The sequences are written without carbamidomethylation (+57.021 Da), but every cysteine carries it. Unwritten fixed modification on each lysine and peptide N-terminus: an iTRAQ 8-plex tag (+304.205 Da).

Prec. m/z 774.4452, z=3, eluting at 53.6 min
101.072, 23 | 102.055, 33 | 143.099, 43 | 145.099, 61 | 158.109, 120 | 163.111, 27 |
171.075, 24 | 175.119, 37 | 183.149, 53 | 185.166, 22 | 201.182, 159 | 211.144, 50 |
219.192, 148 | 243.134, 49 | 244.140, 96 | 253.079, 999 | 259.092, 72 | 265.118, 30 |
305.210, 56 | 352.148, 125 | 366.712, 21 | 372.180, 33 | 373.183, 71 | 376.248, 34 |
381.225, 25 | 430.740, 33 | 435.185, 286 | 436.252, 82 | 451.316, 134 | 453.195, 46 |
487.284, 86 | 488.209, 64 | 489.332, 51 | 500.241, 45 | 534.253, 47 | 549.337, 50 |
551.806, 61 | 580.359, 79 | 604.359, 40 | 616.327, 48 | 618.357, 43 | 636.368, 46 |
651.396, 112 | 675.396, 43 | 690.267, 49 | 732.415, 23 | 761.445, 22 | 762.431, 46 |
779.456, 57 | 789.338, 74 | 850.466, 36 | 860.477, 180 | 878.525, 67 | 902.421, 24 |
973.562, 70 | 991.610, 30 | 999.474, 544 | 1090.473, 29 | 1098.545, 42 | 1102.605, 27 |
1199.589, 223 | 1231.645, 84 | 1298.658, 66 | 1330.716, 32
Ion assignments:
451.32,y1+
580.36,y2+
651.40,y3+
779.46,y4+
878.53,y5+
991.61,y6+
376.25,b1+
489.33,b2+
604.36,b3+
675.40,b4+
732.42,b5+
860.48,b6+
973.56,b7+
1102.61,b8+
1231.65,b9+
1330.72,b10+
761.45,y4-H2O+
762.43,y4-NH3+
381.23,y4-H2O++
101.07,Imm-Q
102.06,Imm-E
305.21,cleaved tag
Peptide matches:
1) AIN(deam)AGQIEEVIVQAEK (high, 99%)
Molecular formula: C88[13C]14H173N25[15N]2O33
Precursor error: +1.6 ppm
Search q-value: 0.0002
Measured neutral mass: 2320.314 Da

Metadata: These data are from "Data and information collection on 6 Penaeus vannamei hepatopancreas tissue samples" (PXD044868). The sample under study is from Penaeus vannamei. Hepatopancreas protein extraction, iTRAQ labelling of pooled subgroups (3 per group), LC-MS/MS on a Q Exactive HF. Sample conditions: material: hepatopancreas; treatment: white spot syndrome virus infection; time: 12 h post infection. Proteins were digested with trypsin. MS used: Q Exactive HF.